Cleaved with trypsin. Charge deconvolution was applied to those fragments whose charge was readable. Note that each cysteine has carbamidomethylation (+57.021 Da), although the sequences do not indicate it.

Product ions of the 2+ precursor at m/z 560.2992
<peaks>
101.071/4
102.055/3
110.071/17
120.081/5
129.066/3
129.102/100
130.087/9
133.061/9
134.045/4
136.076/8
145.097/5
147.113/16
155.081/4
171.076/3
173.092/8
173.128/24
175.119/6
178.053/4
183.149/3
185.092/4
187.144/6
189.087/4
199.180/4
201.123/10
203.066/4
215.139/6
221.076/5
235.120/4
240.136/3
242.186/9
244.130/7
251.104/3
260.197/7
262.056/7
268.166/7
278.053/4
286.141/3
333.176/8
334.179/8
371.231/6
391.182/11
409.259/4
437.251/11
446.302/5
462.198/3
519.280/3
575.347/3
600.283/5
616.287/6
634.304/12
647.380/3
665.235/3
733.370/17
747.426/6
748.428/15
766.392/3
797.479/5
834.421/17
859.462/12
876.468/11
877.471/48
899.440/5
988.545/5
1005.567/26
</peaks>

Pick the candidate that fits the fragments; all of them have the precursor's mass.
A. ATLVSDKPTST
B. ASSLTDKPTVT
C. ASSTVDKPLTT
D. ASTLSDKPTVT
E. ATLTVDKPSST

Best fit: E
The b and y ion matches total 2 for A, 0 for B, 0 for C, 0 for D and 6 for E.

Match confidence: confident
Peaks accounted for: y4 at 391.182; y5 at 519.280; y6 at 634.304; y7 at 733.370; y8 at 834.421; b2 at 173.092; y1-H2O at 102.055; y2-H2O at 189.087; y6-H2O at 616.287; b2-H2O at 155.081; b3-H2O at 268.166; a2 at 145.097